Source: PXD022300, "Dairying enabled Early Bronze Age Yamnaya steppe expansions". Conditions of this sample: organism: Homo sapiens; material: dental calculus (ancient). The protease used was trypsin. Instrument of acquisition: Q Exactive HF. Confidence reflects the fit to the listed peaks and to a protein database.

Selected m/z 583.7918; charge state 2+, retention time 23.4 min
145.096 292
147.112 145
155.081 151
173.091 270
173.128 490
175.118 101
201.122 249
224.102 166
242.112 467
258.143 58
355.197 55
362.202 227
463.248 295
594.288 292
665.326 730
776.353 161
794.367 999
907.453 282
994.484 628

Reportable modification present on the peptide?
The answer is no.

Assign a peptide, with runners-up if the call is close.
ATSLEAMTSQK
Estimated confidence: confident

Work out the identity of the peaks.
a2 145.10, y1 147.11, b2-H2O 155.08, b2 173.09, internal SL-CO 173.13, internal SL 201.12, b3-H2O 242.11, y2-NH3 258.14, b4-H2O 355.20, y3 362.20, y4 463.25, y5 594.29, y6 665.33, y7-H2O 776.35, y7 794.37, y8 907.45, y9 994.48

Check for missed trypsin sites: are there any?
No.

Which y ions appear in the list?
y1, y3, y4, y5, y6, y7, y8 and y9.

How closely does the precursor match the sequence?
theoretical_mz=583.7897; error=+3.6 ppm.

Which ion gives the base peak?
m/z: 794.367 | Ion: y7 | Description: the last 7 residues (EAMTSQK), charge 1+